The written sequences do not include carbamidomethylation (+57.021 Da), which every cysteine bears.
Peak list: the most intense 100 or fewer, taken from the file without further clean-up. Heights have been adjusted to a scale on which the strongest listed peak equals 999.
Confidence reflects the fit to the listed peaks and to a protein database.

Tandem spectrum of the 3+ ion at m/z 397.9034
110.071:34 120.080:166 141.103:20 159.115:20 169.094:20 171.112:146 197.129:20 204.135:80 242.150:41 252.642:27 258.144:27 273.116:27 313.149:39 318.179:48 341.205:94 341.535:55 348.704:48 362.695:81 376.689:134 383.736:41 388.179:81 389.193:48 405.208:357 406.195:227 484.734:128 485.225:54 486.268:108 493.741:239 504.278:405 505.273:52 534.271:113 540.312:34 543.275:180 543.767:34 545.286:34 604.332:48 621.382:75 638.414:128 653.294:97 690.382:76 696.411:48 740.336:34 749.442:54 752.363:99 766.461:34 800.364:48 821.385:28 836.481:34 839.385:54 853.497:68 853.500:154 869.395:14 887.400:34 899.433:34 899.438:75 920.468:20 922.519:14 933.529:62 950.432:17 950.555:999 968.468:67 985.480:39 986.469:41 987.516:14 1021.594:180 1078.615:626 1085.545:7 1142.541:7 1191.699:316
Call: LGAPSGAPLRPR, 99%
Chemical formula: C52H90N18O14 | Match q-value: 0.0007 | Order not fixed by the main ion series: G6-A7, P8-R12
Matched peaks:
ion	m/z
y9	950.555
y11	1078.615
parent	1191.699
y10	1021.594
y8	853.500
b2	171.112
y5	638.414
y5-NH3	621.382
y9-NH3	933.529
y7-NH3	749.442
b3	242.150
y7^2+	383.736
GAPS internal	313.149
y7	766.461
y8-NH3	836.481

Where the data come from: The analysed material came from Sus scrofa domesticus. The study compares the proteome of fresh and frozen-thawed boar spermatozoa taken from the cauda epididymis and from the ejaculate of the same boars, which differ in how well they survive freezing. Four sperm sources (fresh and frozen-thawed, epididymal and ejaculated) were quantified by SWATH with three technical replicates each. Conditions of this sample: material: spermatozoa. The protease used was trypsin. The data come from TripleTOF 5600.